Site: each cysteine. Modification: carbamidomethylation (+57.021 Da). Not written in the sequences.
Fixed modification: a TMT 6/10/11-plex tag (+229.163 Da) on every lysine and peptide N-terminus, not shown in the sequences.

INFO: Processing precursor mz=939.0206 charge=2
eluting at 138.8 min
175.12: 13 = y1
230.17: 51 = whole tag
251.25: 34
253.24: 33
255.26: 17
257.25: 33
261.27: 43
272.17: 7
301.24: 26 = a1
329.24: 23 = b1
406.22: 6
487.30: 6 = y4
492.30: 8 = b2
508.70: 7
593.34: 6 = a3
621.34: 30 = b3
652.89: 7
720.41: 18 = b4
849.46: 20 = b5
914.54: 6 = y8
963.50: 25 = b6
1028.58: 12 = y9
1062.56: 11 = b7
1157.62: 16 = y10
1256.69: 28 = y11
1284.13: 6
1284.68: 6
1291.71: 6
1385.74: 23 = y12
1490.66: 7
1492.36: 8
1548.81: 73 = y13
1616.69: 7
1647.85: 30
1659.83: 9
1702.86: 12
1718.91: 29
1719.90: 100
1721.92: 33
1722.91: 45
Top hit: VYEVENVQSLQAIR (near certain, 99%)
Calculated monoisotopic mass: 1876.0257 Da
Precursor mass error: +0.5 ppm
Matched intensity: 45%
Backbone bonds with an ion: 9 of 13
Measured neutral mass: 1876.027 Da
Stretches of unproven order: Q8-L10, Q11-I13

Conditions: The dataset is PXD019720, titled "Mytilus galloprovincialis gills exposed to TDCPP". The sample analysed here came from Mytilus galloprovincialis. The sample: run type: fraction series; material: gills; mixed conditions: control, solvent control (acetone) and TDCPP 10 µg/L at 7 and 28 days; extract: high pH reversed-phase peptide fraction; fraction: fraction 3. Enzyme: trypsin. Instrument: LTQ Orbitrap Elite.